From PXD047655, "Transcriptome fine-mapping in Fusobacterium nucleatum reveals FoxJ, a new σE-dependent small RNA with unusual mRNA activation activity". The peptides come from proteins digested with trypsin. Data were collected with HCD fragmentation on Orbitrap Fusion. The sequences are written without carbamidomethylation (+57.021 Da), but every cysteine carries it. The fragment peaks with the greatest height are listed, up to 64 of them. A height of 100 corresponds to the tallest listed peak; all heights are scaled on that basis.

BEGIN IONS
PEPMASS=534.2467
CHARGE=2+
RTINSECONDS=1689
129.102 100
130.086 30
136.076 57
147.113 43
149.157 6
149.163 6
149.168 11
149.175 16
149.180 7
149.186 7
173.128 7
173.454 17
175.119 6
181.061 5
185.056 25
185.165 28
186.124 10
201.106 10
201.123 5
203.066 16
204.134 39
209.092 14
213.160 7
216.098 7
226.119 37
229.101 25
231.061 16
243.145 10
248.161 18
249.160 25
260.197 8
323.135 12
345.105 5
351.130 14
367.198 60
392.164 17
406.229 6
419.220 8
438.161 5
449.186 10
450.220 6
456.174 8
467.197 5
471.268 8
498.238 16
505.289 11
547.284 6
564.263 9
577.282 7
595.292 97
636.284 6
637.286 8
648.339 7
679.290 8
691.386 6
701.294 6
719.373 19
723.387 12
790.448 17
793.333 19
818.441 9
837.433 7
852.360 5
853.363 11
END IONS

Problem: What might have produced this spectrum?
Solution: DDNKPMYGK, probability 0.99

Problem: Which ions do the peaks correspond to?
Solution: y1 147.113; y2 204.134; y3 367.198; y4 498.238; y5 595.292; y6 723.387; y7 837.433; y7(2+) 419.220; b2 231.061; b3 345.105; b6 701.294; y1-H2O 129.102; y1-NH3 130.086; y2-H2O 186.124; b4-NH3 456.174; a2 203.066; PMY internal 392.164; PMYG internal 449.186; Y immonium 136.076